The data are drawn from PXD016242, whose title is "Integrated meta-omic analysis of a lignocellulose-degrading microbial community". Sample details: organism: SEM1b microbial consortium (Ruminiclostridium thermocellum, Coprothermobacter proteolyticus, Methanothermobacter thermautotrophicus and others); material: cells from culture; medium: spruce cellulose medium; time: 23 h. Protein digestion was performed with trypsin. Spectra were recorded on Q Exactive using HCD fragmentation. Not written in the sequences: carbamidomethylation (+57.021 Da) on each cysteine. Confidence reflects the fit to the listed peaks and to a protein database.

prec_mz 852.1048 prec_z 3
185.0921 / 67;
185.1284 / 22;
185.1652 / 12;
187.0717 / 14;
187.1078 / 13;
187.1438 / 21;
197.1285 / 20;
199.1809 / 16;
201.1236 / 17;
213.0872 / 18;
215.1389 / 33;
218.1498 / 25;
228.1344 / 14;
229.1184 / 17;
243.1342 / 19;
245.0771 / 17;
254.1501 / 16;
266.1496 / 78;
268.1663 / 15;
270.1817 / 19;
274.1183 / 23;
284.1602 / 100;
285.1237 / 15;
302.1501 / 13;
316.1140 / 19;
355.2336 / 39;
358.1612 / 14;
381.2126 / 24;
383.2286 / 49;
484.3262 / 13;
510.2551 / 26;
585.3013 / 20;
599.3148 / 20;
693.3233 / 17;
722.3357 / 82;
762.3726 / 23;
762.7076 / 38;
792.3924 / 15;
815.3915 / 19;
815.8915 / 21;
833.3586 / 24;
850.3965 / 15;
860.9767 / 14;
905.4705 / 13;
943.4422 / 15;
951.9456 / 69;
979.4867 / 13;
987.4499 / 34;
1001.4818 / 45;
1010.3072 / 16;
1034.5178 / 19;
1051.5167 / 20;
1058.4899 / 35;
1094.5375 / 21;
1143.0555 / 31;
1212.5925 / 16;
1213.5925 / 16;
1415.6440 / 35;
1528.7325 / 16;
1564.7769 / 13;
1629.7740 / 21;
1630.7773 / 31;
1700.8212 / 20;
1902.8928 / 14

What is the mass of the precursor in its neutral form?
2553.293 Da, from (m/z − 1.00728) × 3.

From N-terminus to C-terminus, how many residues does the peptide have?
Peptide length = 23 residues.

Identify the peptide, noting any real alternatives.
VGIPSVVW(+15.99)ATIDELAHQPDEYAK
Est. probability: 0.90

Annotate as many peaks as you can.
218.1498 = y2, 381.2126 = y3, 510.2551 = y4, 722.3357 = y6, 850.3965 = y7, 987.4499 = y8, 1058.4899 = y9, 1415.6440 = y12, 1528.7325 = y13, 1629.7740 = y14, 815.3915 = y14^2, 1700.8212 = y15, 1902.8928 = y16, 951.9456 = y16^2, 1001.4818 = y17^2, 1094.5375 = y19^2, 1143.0555 = y20^2, 762.3726 = y20^3, 270.1817 = b3, 201.1236 = y2-NH3, 833.3586 = y7-NH3, 943.4422 = y16-NH3^2, 266.1496 = internal PSV-H2O, 268.1663 = internal GIP, 284.1602 = internal PSV, 358.1612 = internal IDE, 383.2286 = internal PSVV, 585.3013 = internal PSVVW(+15.99), 762.7076 = y20^3 13C, 815.8915 = y14^2 13C, 1630.7773 = y14 13C